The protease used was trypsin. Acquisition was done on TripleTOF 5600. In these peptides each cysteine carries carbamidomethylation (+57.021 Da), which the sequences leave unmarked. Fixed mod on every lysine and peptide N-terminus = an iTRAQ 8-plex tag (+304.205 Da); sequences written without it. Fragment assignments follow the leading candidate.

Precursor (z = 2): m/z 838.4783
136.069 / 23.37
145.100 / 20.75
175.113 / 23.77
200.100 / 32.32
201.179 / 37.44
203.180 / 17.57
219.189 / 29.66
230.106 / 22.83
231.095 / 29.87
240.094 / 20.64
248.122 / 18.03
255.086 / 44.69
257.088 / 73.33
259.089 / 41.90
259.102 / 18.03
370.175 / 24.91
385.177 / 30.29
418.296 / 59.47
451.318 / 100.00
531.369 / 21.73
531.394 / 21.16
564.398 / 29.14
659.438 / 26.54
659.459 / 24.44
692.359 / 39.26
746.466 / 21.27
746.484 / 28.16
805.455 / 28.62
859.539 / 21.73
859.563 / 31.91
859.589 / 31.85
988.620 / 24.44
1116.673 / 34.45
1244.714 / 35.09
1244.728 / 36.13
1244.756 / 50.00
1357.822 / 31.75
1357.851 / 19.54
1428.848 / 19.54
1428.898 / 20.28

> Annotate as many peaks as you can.
y2: 248.122
b1: 418.296
b3: 659.438
b4: 746.466
b5: 859.563
b7: 1116.673
b8: 1244.714
b9: 1357.822
b10: 1428.848
y2-NH3: 231.095

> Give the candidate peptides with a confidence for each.
LLQSIEQQIAQT
Conf.: 99%

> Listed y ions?
y2.

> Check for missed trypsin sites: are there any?
The peptide contains none.

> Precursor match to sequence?
theoretical_mz=838.4802; error=-2.3 ppm.